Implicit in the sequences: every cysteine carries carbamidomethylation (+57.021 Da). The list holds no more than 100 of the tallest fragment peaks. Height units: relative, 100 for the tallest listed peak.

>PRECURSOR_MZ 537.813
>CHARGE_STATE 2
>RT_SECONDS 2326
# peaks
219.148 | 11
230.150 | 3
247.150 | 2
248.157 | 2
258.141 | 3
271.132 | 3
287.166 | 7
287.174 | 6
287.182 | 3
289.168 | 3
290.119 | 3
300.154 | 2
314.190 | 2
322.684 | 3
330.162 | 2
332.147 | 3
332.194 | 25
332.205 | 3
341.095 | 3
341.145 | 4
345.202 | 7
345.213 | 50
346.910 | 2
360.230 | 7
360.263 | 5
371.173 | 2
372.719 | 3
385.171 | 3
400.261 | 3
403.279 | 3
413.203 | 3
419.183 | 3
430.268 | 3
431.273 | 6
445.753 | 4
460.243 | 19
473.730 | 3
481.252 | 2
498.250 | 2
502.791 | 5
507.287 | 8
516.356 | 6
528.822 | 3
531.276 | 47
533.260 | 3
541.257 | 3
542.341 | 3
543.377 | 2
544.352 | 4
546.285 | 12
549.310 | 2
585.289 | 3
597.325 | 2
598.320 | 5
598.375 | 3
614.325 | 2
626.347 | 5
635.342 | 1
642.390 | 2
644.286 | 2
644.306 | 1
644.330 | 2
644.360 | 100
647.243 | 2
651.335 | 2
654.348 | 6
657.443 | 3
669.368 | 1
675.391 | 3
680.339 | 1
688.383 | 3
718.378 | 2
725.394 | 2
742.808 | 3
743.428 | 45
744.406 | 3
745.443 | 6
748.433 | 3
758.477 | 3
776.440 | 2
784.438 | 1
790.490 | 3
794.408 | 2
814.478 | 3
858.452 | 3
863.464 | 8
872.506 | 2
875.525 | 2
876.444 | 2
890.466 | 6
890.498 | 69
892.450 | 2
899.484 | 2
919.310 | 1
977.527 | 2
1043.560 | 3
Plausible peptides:
* AIFVIADPTK (confidence 0.99)
PTMs: none | Molecular formula: C51H83N11O14 | Theoretical neutral mass: 1073.6121 Da | Matched intensity: 61% | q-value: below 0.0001 | From protein: Cobalt-zinc-cadmium resistance protein czcB (CCNA_02472, A0A0H3CAR0) | Precursor neutral mass: 1073.611 Da | Order taken from the database: A1-I2, T9-K10
Identified fragments: y_6 (644.360), y_8 (890.498), y_3 (345.213), y_5 (531.276), y_7 (743.428), b_3 (332.194), y_4 (460.243), int IFV (360.230), a_5 (516.356), y_6-H2O (626.347), b_5 (544.352), y_8^2 (445.753), y_6^2 (322.684), y_2-H2O (230.150), int ADPT (385.171), y_2 (248.157), int IAD (300.154), b_3-H2O (314.190)

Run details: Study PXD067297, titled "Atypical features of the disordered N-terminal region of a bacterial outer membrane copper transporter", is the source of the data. The material is from Caulobacter vibrioides NA1000. The peptides come from proteins digested with trypsin. Mass spectrometer used: timsTOF Pro.